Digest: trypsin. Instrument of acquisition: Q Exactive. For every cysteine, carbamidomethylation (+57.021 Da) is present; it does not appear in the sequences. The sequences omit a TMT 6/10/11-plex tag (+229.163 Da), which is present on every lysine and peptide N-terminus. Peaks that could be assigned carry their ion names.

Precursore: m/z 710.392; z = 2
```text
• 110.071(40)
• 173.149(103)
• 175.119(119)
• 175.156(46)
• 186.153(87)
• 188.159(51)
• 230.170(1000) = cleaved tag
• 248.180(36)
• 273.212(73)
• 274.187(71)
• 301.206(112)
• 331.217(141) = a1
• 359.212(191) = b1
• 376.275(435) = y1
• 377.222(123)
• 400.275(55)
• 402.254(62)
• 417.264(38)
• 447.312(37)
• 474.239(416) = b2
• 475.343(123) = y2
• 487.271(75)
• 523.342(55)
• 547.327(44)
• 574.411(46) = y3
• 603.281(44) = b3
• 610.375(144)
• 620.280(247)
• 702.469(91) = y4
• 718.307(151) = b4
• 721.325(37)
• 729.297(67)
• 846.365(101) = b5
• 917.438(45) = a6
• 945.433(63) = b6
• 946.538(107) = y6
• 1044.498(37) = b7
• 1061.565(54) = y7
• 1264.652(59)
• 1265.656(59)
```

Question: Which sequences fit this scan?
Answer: EN(deam)EDQVVK
Match confidence: 99%

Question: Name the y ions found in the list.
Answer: y1, y2, y3, y4, y6 and y7.

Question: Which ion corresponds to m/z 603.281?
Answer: m/z 603.281 represents b3, namely the first 3 residues (ENE), charge 1+.

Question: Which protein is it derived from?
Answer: 2-hydroxyacyl-CoA lyase 2 (ILVBL, A1L0T0), residues 592 to 599.

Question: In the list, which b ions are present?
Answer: b1, b2, b3, b4, b5, b6 and b7.